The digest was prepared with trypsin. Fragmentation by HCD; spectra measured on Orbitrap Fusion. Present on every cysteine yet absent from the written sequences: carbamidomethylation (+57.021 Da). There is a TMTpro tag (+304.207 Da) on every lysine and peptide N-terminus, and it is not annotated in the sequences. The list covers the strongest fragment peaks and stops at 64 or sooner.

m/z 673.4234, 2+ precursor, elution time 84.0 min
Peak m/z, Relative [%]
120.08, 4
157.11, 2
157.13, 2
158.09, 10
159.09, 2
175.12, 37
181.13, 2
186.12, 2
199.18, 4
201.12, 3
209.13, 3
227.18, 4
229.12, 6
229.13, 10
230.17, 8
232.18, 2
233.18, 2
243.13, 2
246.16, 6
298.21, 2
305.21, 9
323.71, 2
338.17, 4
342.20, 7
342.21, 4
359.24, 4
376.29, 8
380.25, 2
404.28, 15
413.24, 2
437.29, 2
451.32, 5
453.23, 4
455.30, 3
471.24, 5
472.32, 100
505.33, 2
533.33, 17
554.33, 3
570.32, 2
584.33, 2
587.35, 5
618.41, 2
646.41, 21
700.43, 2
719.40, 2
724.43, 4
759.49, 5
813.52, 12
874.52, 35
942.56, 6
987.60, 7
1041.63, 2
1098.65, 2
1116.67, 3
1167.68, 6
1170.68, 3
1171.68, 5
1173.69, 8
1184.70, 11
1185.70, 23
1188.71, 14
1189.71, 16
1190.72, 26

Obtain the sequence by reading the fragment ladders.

A neutral mass of 1344.832 Da follows from the precursor at m/z 673.4234 with charge 2+.

Start at 19.018 (water plus a proton) and follow the y series from the C-terminus:
y1 175.12: +156.10 = R
y2 246.16: +71.04 = A
y3 359.24: +113.08 = L/I
y4 472.32: +113.08 = L/I
y5 587.35: +115.03 = D
y6 700.43: +113.08 = L/I
y7 813.52: +113.09 = L/I
y8 942.56: +129.04 = E
MH+ exceeds the last y ion by 403.28, corresponding to V with the terminal +304.21

b series, N-terminal residue first, counted from a proton (1.007):
b1 404.28: +403.27 = V with the terminal +304.21
b2 533.33: +129.05 = E
b3 646.41: +113.08 = L/I
b4 759.49: +113.08 = L/I
b5 874.52: +115.03 = D
b6 987.60: +113.08 = L/I
MH+ less water exceeds the last b ion by 340.23, corresponding to a gap, left open

VELIDLLAR matches; calculated mass 1344.830 Da. The mass differences alone cannot distinguish L from I.

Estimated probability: 0.99
Peak labels:
ion	m/z
y4	472.32
y1	175.12
b5	874.52
b3	646.41
b2	533.33
b1	404.28
y7	813.52
y2-NH3	229.13
y1-NH3	158.09
cleaved tag	305.21
a1	376.29
int LID	342.20
b6	987.60
y2	246.16
int ID	229.12
y8	942.56
y5	587.35
b4	759.49
int ELID	471.24
int LI-CO	199.18
int LI	227.18
y3-NH3	342.21
y3	359.24
y4-NH3	455.30
int ID-CO	201.12
y1-H2O	157.11
y5-NH3	570.32
int EL	243.13
y6	700.43
a2	505.33
a3	618.41
int DLLA	413.24
int LLA	298.21